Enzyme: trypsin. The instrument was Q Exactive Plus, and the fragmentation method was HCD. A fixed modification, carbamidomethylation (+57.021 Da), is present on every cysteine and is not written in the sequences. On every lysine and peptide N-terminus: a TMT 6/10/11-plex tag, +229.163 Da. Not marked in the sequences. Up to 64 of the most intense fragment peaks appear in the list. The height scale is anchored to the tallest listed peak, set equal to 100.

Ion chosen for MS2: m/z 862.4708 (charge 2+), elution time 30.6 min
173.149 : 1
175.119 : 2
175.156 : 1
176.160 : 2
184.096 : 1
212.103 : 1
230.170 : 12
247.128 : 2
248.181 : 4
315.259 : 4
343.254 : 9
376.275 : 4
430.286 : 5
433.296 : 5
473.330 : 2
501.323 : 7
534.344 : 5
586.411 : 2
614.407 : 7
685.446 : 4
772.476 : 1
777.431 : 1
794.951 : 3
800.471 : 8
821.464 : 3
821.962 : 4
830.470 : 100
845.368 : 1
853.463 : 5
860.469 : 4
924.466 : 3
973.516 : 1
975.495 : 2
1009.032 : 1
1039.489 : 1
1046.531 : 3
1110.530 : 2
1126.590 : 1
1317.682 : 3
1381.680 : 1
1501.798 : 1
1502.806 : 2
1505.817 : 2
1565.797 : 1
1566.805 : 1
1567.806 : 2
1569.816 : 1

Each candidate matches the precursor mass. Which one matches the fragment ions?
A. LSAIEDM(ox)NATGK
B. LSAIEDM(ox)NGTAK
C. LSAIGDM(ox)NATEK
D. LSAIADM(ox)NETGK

Choose D, LSAIADM(ox)NETGK. Tally of matched b and y ions: 9 for A, 7 for B, 7 for C and 14 for D.

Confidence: 99%
Fragment ions: tag ion = 230.17; a1 = 315.26; b1 = 343.25; y1 = 376.28; b2 = 430.29; y2 = 433.30; a3 = 473.33; b3 = 501.32; y3 = 534.34; a4 = 586.41; b4 = 614.41; b5 = 685.45; a6 = 772.48; y5 = 777.43; b6 = 800.47; precursor-CH4SO(2+) = 830.47; precursor-H2O(2+) = 853.46; y6-CH4SO = 860.47; y6 = 924.47; y7-CH4SO = 975.50; y7 = 1039.49; y8-CH4SO = 1046.53; y8 = 1110.53; b9-CH4SO = 1126.59; y11-CH4SO = 1317.68; y11 = 1381.68